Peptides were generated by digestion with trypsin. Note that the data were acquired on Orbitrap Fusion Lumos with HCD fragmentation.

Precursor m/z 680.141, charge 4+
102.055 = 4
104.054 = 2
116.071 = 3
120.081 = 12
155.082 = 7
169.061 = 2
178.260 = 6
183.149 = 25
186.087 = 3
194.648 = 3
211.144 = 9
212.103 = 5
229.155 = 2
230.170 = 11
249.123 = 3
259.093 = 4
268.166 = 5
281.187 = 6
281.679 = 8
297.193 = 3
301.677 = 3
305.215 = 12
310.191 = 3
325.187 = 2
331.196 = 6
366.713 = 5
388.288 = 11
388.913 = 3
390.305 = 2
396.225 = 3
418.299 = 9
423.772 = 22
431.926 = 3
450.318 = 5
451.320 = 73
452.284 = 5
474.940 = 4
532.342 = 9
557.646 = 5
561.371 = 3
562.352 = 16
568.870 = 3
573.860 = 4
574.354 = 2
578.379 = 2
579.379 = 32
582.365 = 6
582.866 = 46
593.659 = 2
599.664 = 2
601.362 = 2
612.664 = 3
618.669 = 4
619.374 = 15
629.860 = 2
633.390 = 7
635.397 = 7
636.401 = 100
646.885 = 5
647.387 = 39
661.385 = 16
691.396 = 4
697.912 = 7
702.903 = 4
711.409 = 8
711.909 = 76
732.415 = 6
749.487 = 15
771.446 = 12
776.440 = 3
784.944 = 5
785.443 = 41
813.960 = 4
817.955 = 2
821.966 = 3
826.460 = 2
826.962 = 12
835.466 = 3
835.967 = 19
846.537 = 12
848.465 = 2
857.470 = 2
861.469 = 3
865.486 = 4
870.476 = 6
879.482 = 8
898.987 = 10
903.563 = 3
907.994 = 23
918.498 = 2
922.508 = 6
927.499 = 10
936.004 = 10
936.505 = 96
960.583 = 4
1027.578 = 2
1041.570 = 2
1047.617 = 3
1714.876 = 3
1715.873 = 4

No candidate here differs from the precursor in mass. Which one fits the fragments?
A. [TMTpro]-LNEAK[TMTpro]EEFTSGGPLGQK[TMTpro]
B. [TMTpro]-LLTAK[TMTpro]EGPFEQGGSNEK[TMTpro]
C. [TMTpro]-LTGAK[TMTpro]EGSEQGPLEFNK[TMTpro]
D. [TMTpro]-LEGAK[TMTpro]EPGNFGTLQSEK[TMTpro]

Option: A; peptide: [TMTpro]-LNEAK[TMTpro]EEFTSGGPLGQK[TMTpro]. Count of matched b and y ions: 23 for A, 2 for B, 3 for C and 3 for D.

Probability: 99%
What each peak is: y1 (451.32), y2 (579.38), y3 (636.40), y4 (749.49), y5 (846.54), y5++ (423.77), y6 (903.56), y6++ (452.28), y7 (960.58), y8 (1047.62), b1 (418.30), b2 (532.34), b3 (661.39), b4 (732.42), b5++ (582.87), b6++ (647.39), b7++ (711.91), b8++ (785.44), b9++ (835.97), b10++ (879.48), b11++ (907.99), b12++ (936.51), b14++ (1041.57), y2-H2O (561.37), y2-NH3 (562.35), y2-NH3++ (281.68), y3-NH3 (619.37), y3-NH3++ (310.19), b5-H2O++ (573.86), b5-NH3++ (574.35), b7-H2O++ (702.90), b8-H2O++ (776.44), b9-H2O++ (826.96), b10-H2O++ (870.48), b11-H2O++ (898.99), b12-H2O++ (927.50), a1 (390.31), a3 (633.39), int GP (155.08), int PL-CO (183.15), int GQ (186.09), int PL (211.14), int GGP (212.10), int FT (249.12), int EE (259.09), int GPL (268.17), int GGPL (325.19), int PLGQ (396.23), int K[TMTpro]EE (691.40), imm(E) (102.06), imm(F) (120.08), tag ion (305.22)